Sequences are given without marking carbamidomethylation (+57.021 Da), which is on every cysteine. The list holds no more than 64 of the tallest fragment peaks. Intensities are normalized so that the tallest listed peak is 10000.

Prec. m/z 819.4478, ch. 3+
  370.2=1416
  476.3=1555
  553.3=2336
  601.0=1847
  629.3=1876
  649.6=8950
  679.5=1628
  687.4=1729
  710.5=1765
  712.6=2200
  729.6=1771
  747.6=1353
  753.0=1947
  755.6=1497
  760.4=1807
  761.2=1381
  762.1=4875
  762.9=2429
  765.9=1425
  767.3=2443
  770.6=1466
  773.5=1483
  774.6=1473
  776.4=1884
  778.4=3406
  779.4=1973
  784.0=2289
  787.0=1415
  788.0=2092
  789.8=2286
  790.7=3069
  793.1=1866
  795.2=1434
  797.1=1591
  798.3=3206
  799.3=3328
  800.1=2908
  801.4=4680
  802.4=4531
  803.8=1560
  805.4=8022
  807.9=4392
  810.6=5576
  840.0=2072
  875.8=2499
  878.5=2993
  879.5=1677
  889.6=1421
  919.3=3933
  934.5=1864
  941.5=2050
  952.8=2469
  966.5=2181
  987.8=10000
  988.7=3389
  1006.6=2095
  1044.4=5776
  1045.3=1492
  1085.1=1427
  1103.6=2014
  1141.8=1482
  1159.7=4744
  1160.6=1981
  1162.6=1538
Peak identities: y(4) 553.3; y(7) +PLD 878.5; y(8) +Q 1006.6; y(9) +P 1103.6; y(10)^2 +P 601.0; y(11)^2 +P 649.6; y(14)^2 +PGA 762.1; y(15)^2 +R 840.0; y(16)^2 +A 875.8; y(17)^2 +S 919.3; y(18)^2 +H 987.8; y(19)^2 +L 1044.4; y(20)^3 +V 729.6; y(21)^3 +L 767.3; b(3) +(+43.01)-NLV 370.2; b(7) 778.4; b(8) +R 934.5; b(11) +PGA 1159.7; b(18)^2 952.8; b(7)-H2O 760.4; b(7) isotope 779.4; y(7) isotope 879.5; b(11) isotope 1160.6
Top candidate: (+43.01)-NLVLHSARPGAPPPQPLDLQHR [0.75] / something else [0.25]

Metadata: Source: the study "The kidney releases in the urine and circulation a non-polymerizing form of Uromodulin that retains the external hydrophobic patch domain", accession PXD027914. The sample comes from Homo sapiens. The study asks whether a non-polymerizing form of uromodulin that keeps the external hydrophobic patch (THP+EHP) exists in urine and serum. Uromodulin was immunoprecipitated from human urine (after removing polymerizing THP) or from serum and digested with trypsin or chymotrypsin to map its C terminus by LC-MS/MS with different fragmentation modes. Sample details: method: Orbitrap Fusion Lumos, trypsin digest, CID. The enzyme used for digestion was trypsin. How were the ions fragmented? By CID. Fragments were measured at unit resolution, so match them within 0.5 m/z.